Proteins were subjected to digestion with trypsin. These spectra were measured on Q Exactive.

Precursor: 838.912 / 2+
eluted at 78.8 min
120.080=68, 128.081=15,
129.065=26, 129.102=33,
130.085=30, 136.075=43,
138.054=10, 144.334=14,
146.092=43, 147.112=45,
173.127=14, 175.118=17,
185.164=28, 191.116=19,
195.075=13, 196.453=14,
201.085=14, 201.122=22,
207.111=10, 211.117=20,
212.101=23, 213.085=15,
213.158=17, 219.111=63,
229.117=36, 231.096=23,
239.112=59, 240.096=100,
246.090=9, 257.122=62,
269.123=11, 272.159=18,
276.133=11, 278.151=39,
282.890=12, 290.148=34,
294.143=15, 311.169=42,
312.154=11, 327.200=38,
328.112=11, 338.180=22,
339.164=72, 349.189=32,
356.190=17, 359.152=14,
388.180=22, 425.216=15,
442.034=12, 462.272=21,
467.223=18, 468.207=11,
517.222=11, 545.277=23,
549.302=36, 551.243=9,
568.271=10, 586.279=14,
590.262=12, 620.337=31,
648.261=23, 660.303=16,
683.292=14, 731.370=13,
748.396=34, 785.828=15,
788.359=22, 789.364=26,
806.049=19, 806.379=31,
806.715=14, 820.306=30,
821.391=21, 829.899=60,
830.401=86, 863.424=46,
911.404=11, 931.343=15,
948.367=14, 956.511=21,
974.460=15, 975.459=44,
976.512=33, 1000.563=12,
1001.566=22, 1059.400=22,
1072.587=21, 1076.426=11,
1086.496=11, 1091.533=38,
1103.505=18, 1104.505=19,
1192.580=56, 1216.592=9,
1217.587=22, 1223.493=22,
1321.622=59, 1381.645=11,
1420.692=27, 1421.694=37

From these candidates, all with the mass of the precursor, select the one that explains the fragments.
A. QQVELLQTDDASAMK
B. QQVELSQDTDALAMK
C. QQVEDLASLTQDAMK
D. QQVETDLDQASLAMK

The answer is D.

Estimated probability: 99%
What each peak is: 147.112 = y1, 278.151 = y2, 349.189 = y3, 462.272 = y4, 549.302 = y5, 620.337 = y6, 748.396 = y7, 863.424 = y8, 976.512 = y9, 1091.533 = y10, 1192.580 = y11, 1321.622 = y12, 1420.692 = y13, 257.122 = b2, 356.190 = b3, 586.279 = b5, 129.102 = y1-H2O, 130.085 = y1-NH3, 731.370 = y7-NH3, 239.112 = b2-H2O, 240.096 = b2-NH3, 338.180 = b3-H2O, 339.164 = b3-NH3, 467.223 = b4-H2O, 468.207 = b4-NH3, 568.271 = b5-H2O, 683.292 = b6-H2O, 911.404 = b8-H2O, 1381.645 = b13-H2O, 829.899 = parent-H2O²⁺, 173.127 = internal SL-CO, 201.122 = internal SL, 213.085 = internal ET-H2O, 229.117 = internal VE, 231.096 = internal ET, 272.159 = internal ASL, 830.401 = parent-H2O²⁺ isotope, 1421.694 = y13 isotope
Probably co-isolated: LVNMLESVQDNQQR/2 at m/z 837.42, with 175.118 = y1, 213.158 = b2, 327.200 = b3, 545.277 = y4, 660.303 = y5, 788.359 = y6, 974.460 = y8, 1103.505 = y9